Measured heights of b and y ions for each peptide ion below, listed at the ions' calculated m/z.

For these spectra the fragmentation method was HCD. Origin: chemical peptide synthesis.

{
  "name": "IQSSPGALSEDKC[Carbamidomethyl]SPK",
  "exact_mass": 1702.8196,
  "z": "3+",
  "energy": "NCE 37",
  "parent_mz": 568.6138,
  "mz": [147.113,242.150,244.166,310.165,329.182,331.198,367.679,416.214,432.200,475.716,491.228,513.267,532.258,567.777,570.288,596.287,619.323,641.325,644.814,687.322,688.330,731.846,734.350,795.875,863.393,950.425,1063.509,1134.546,1191.567,1288.620,1375.652],
  "rel_int": [7,28,30,1,6,13,2,1,1,9,14,1,8,10,1,19,21,1,100,1,12,5,15,1,14,56,25,7,16,10,1],
  "label": ["y1","b2","y2","y5(2+)","b3","y3","y6(2+)","b4","y7(2+)","y8(2+)","y4","b5","y9(2+)","y10(2+)","b6","y11(2+)","y5","b7","y12(2+)","b13(2+)","y13(2+)","y14(2+)","y6","y15(2+)","y7","y8","y9","y10","y11","y12","y13"]
}

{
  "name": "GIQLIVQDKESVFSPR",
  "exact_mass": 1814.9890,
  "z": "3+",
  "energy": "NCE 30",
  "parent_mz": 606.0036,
  "mz": [171.113,175.119,253.640,272.172,299.171,303.174,346.690,359.204,412.255,475.259,506.272,525.340,532.772,596.801,605.341,606.335,624.408,646.336,692.373,702.878,759.420,821.415,823.449,949.510,1064.537,1124.631,1192.596,1211.663,1291.664,1404.748],
  "rel_int": [31,3,2,10,64,2,1,20,25,7,54,8,11,31,20,12,3,100,28,84,95,20,60,9,14,2,10,2,6,2],
  "label": ["b2","y1","y4(2+)","y2","b3","y5(2+)","y6(2+)","y3","b4","y8(2+)","y4","b5","y9(2+)","y10(2+)","y5","b11(2+)","b6","y11(2+)","y6","y12(2+)","y13(2+)","y7","y14(2+)","y8","y9","b10","y10","b11","y11","y12"]
}

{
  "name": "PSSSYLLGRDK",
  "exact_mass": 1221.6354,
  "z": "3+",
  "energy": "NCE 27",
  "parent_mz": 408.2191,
  "mz": [147.113,185.092,238.135,262.140,272.124,294.677,351.219,359.156,418.241,432.751,475.262,476.267,481.259,519.783,522.219,538.772,563.299,588.346,635.304,701.430,864.494,951.526,961.510,1038.558],
  "rel_int": [6,9,2,2,4,19,8,13,3,7,94,28,1,24,30,3,58,100,11,22,6,5,1,1],
  "label": ["y1","b2","y4(2+)","y2","b3","y5(2+)","y6(2+)","b4","y3","y7(2+)","y4","y8(2+)","b9(2+)","y9(2+)","b5","b10(2+)","y10(2+)","y5","b6","y6","y7","y8","b9","y9"]
}

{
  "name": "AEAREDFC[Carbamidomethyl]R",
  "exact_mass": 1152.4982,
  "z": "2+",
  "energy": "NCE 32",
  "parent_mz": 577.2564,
  "mz": [175.119,201.087,335.150,428.225,441.698,477.217,482.218,597.245,672.295,726.288,819.363,979.394],
  "rel_int": [12,10,2,2,3,100,27,5,28,10,4,4],
  "label": ["y1","b2","y2","b4","y6(2+)","y7(2+)","y3","y4","b6","y5","b7","b8"]
}

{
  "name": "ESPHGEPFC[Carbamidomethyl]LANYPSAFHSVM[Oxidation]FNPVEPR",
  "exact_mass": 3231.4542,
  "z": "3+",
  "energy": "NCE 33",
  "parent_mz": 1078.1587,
  "mz": [175.119,272.172,299.171,401.214,451.194,508.215,521.208,577.750,597.336,613.269,637.258,664.824,670.290,711.378,734.310,738.359,751.822,858.447,865.920,881.379,947.451,1005.482,1039.991,1096.533,1104.551,1154.494,1191.583,1225.531,1298.609,1328.642,1339.574,1475.710,1502.637,1730.832],
  "rel_int": [13,100,4,8,18,22,4,4,35,4,45,18,4,14,4,3,4,20,15,7,6,13,4,4,8,4,22,5,11,15,9,6,7,13],
  "label": ["y1","y2","y5(2+)","y3","b4","b5","b9(2+)","b10(2+)","y5","b11(2+)","b6","y11(2+)","b12(2+)","y6","b7","y12(2+)","b13(2+)","y7","y15(2+)","b8","y16(2+)","y8","y18(2+)","y19(2+)","y9","b10","y10","b11","y22(2+)","y11","b12","y12","b13","y15"]
}

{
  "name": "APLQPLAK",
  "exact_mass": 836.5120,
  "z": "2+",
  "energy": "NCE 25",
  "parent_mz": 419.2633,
  "mz": [147.113,169.097,218.150,282.181,331.234,335.218,383.745,410.240,428.287,507.293,556.345,620.377,669.429,691.414,766.482],
  "rel_int": [4,10,3,4,1,1,100,5,22,1,11,3,31,2,10],
  "label": ["y1","b2","y2","b3","y3","y6(2+)","y7(2+)","b4","y4","b5","y5","b6","y6","b7","y7"]
}

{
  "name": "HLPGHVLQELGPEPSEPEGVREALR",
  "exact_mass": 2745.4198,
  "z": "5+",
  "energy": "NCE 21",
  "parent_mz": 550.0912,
  "mz": [175.119,251.150,252.150,271.645,321.180,337.851,342.861,375.545,377.722,394.552,400.741,426.903,441.751,447.237,469.917,502.268,506.272,513.788,522.602,531.279,541.609,542.283,562.814,578.309,579.304,591.325,621.826,622.318,639.851,641.352,670.352,704.373,734.873,754.436,783.400,811.910,882.494,1011.537,1124.621,1181.643],
  "rel_int": [1,6,1,1,1,1,2,1,1,4,1,9,3,56,11,1,22,15,15,1,5,2,16,5,1,65,10,6,1,1,100,22,3,1,2,1,1,1,1,1],
  "label": ["y1","b2","b7(3+)","b5(2+)","b6(2+)","b9(3+)","y9(3+)","b10(3+)","b7(2+)","b11(3+)","y7(2+)","b12(3+)","b8(2+)","y12(3+)","b13(3+)","b14(3+)","b9(2+)","y9(2+)","y14(3+)","b15(3+)","y15(3+)","b5","b10(2+)","y10(2+)","y16(3+)","b11(2+)","y11(2+)","y17(3+)","b12(2+)","b6","y12(2+)","b13(2+)","y13(2+)","b7","y14(2+)","y15(2+)","b8","b9","b10","b11"]
}

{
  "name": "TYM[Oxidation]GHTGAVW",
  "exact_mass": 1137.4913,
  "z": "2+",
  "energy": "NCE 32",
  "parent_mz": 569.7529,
  "mz": [205.097,265.118,304.166,606.234,707.282,764.303,835.340,874.388,934.409],
  "rel_int": [100,6,11,7,7,8,50,8,19],
  "label": ["y1","b2","y2","b5","b6","b7","b8","y8","b9"]
}

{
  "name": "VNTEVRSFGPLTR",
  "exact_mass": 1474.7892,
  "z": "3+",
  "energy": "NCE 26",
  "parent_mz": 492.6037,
  "mz": [175.119,214.119,243.655,272.166,276.167,315.166,389.251,467.267,486.303,516.801,543.325,581.322,631.846,688.868,690.393,777.425],
  "rel_int": [1,14,4,2,1,2,1,5,4,24,7,15,100,80,1,1],
  "label": ["y1","b2","y4(2+)","y5(2+)","y2","b3","y3","y8(2+)","y4","y9(2+)","y5","y10(2+)","y11(2+)","y12(2+)","y6","y7"]
}

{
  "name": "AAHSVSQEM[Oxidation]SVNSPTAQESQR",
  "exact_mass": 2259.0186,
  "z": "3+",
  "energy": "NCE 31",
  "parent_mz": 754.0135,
  "mz": [175.119,280.140,303.178,367.172,390.210,405.691,458.728,466.241,479.208,502.244,519.252,522.724,553.273,629.280,647.311,672.796,681.331,718.348,721.322,810.374,819.396,916.448,957.409,1003.480,1044.442,1117.523,1143.510,1257.553,1303.624,1344.585],
  "rel_int": [11,10,3,10,15,6,50,9,18,14,16,14,8,7,21,12,12,22,3,21,19,100,12,35,15,68,8,8,5,7],
  "label": ["y1","b3","y2","b4","y3","b8(2+)","y8(2+)","b5","b9(2+)","y9(2+)","y4","b10(2+)","b6","b12(2+)","y5","b13(2+)","b7","y6","b14(2+)","b8","y7","y8","b9","y9","b10","y10","b11","b12","y12","b13"]
}